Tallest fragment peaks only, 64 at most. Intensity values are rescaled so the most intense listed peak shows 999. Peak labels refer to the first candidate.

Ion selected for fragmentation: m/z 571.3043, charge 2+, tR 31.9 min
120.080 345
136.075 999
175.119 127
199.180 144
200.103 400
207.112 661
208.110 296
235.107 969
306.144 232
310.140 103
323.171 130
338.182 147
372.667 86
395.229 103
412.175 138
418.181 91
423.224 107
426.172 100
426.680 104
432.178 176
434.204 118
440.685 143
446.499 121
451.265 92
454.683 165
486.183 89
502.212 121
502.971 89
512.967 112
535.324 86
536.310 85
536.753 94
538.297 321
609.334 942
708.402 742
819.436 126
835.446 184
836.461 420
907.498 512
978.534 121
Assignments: 136.08 -> imm Y, 235.11 -> b2, 609.33 -> y5, 708.40 -> y6, 207.11 -> a2, 907.50 -> y8, 836.46 -> y7, 200.10 -> internal AQ, 538.30 -> y4, 306.14 -> b3, 338.18 -> y2, 175.12 -> y1, 819.44 -> y7-NH3, 978.53 -> y9, 434.20 -> b4, 451.27 -> y3
Candidate peptides: {"YAAQVASLYR": "near certain"}
Mods: none | Explained intensity: 68% | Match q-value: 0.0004 | Protein match: Protein-methionine-sulfoxide reductase catalytic subunit MsrP (msrP, P76342) | Protein positions: 317-326 | Species: Escherichia coli | Neutral mass: 1140.594 Da | Peptide ends: one end was not made by the enzyme | Residues whose order the peaks leave open: none

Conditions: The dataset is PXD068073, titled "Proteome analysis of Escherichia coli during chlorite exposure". organism=Escherichia coli. Peptides were generated by digestion with trypsin. The data come from Orbitrap Astral.